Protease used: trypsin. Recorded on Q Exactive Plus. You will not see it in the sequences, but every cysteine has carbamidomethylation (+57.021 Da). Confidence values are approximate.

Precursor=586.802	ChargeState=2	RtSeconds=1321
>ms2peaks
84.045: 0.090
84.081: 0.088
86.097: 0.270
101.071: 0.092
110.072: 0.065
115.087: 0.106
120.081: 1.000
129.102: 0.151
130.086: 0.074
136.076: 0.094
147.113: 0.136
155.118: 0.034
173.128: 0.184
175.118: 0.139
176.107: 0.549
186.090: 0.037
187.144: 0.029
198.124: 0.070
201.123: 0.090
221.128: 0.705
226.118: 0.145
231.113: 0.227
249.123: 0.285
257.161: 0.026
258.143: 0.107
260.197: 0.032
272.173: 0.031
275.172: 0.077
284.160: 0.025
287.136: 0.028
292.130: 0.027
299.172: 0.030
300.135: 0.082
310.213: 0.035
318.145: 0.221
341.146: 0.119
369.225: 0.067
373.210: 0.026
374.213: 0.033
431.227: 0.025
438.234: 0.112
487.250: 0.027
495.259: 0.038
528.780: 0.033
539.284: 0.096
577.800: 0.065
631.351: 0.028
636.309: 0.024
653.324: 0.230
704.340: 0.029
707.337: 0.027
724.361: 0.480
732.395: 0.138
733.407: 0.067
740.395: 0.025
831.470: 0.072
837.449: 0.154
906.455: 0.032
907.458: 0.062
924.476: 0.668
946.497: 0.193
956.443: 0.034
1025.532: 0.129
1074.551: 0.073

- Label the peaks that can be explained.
  147.113 y1 +K
275.172 y2 +Q
438.234 y3 +Y
539.284 y4 +T
653.324 y5 +N
724.361 y6 +A
837.449 y7 +L
924.476 y8 +S
1025.532 y9 +T
249.123 b2 +FT
129.102 y1-H2O
130.086 y1-NH3
257.161 y2-H2O
258.143 y2-NH3
707.337 y6-NH3
907.458 y8-NH3
231.113 b2-H2O
318.145 b3-H2O
431.227 b4-H2O
221.128 a2
577.800 precursor-H2O++
173.128 int(SL-CO)
201.123 int(SL)
287.136 int(ANT)
292.130 int(YQ)
299.172 int(LAN)
373.210 int(TSLA)
84.045 Q-NH3 immonium
84.081 K-NH3 immonium
86.097 L/I immonium
101.071 Q immonium
120.081 F immonium
136.076 Y immonium

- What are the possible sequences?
  FTSLANTYQK - confident